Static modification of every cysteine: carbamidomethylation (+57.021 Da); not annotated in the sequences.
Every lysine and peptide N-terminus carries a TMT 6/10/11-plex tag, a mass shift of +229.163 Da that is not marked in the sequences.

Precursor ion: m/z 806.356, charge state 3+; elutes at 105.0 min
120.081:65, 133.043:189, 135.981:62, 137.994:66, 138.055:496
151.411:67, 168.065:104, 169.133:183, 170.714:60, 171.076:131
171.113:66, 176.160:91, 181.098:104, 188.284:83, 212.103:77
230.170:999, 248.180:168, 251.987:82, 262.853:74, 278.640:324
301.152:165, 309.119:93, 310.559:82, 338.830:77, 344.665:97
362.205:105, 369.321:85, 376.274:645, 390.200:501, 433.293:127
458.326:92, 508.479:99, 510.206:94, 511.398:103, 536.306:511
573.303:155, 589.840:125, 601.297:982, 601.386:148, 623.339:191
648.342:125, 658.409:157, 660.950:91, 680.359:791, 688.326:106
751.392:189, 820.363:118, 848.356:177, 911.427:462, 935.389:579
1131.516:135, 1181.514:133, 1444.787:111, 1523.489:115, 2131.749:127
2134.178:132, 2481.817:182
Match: PNCSCSPVGSCACAGSCK
P(correct): 0.99
Mods: only the fixed ones; Intensity explained: 53%; Source protein: Metallothionein-1X (MT1X, P80297); Protein's organism: Homo sapiens; Measured neutral mass: 2416.046 Da
Fragment annotation:
120.081:65 "?", 133.043:189 "Imm-C(cam)", 135.981:62 "?", 137.994:66 "?", 138.055:496 "?"
151.411:67 "?", 168.065:104 "?", 169.133:183 "?", 170.714:60 "?", 171.076:131 "?"
171.113:66 "?", 176.160:91 "?", 181.098:104 "?", 188.284:83 "?", 212.103:77 "?"
230.170:999 "intact tag", 248.180:168 "?", 251.987:82 "?", 262.853:74 "?", 278.640:324 "?"
301.152:165 "?", 309.119:93 "?", 310.559:82 "?", 338.830:77 "?", 344.665:97 "?"
362.205:105 "?", 369.321:85 "?", 376.274:645 "y1", 390.200:501 "?", 433.293:127 "?"
458.326:92 "?", 508.479:99 "?", 510.206:94 "?", 511.398:103 "?", 536.306:511 "y2"
573.303:155 "a3", 589.840:125 "?", 601.297:982 "b3", 601.386:148 "?", 623.339:191 "y3"
648.342:125 "?", 658.409:157 "?", 660.950:91 "?", 680.359:791 "y4", 688.326:106 "b4"
751.392:189 "y5", 820.363:118 "a5", 848.356:177 "b5", 911.427:462 "y6", 935.389:579 "b6"
1131.516:135 "b8", 1181.514:133 "?", 1444.787:111 "?", 1523.489:115 "?", 2131.749:127 "?"
2134.178:132 "?", 2481.817:182 "?"

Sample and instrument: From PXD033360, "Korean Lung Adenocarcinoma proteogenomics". Organism(s): Homo sapiens. The sample: material: lung tissue; clinical group: never-smoker lung adenocarcinoma without EGFR or ALK alteration; extract: tryptic peptides, high-pH reversed-phase fraction, global proteome; fraction: 15. Enzyme: trypsin. Spectra were recorded on Q Exactive using HCD fragmentation.